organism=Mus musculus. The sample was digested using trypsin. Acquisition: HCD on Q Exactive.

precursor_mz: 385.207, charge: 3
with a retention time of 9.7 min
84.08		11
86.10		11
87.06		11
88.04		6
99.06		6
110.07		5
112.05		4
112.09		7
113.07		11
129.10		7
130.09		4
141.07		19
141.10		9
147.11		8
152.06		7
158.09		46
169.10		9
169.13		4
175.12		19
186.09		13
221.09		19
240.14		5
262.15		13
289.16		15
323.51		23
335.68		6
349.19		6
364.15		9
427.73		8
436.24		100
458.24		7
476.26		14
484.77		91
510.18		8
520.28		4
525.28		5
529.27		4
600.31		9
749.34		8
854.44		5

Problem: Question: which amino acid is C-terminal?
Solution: That is arginine (R).

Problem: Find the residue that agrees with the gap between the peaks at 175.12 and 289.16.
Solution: The gap amounts to 114.04; the matching residue is asparagine (N) at residue mass 114.04.

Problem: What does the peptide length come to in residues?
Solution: Peptide length = 10 residues.

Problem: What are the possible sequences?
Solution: NAPPVRTENR, probability 0.99

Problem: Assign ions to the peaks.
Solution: 87.06: a1 | 112.09: R-NH3 immonium | 141.10: internal AP-CO | 158.09: a2 | 169.10: internal AP | 175.12: y1 | 186.09: b2 | 289.16: y2 | 323.51: y8(3+) | 427.73: y7-NH3(2+) | 436.24: y7(2+) | 476.26: y8-NH3(2+) | 484.77: y8(2+) | 520.28: y9(2+) | 854.44: y7-NH3